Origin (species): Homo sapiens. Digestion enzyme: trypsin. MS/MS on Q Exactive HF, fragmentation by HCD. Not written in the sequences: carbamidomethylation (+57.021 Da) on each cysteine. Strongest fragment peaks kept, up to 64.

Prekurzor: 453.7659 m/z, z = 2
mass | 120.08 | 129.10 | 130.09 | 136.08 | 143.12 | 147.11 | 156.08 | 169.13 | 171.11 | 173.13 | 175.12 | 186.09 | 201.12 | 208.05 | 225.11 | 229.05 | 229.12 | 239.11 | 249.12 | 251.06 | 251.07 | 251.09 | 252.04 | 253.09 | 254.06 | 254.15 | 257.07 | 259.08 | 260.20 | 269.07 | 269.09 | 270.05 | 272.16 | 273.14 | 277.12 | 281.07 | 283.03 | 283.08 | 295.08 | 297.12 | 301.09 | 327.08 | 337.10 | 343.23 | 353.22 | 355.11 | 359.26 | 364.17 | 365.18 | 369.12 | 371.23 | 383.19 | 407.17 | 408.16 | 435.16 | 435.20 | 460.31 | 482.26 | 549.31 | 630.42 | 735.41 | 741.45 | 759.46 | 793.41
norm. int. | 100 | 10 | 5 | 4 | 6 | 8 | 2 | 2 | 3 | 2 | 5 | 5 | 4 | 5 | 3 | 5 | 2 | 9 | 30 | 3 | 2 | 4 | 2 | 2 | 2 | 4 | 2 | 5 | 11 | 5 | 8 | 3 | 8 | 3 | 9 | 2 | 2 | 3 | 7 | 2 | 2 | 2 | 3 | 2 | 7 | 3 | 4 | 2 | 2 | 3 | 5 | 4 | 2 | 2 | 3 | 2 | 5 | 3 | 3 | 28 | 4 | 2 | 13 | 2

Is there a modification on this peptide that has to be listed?
No, none to report.

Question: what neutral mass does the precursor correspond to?
Neutral mass = 2 × (m/z − 1.00728) = 905.517 Da.

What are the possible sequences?
FEGLTVLK (99%)

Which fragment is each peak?
imm F (120.08), y1-H2O (129.10), y1-NH3 (130.09), int. GL-CO (143.12), y1 (147.11), int. GL (171.11), int. TV-CO (173.13), int. TV (201.12), a2 (249.12), int. GLT-H2O (254.15), y2 (260.20), int. GLT (272.16), b2 (277.12), y3 (359.26), y7-H2O++ (371.23), y4 (460.31), y6 (630.42), y7-H2O (741.45), y7 (759.46)

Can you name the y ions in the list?
y1, y2, y3, y4, y6 and y7.

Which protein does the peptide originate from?
Prolyl 3-hydroxylase 3 (P3H3, Q8IVL6), residues 510 to 517.

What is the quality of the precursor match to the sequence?
The expected m/z is 453.7684, making the error -5.5 ppm.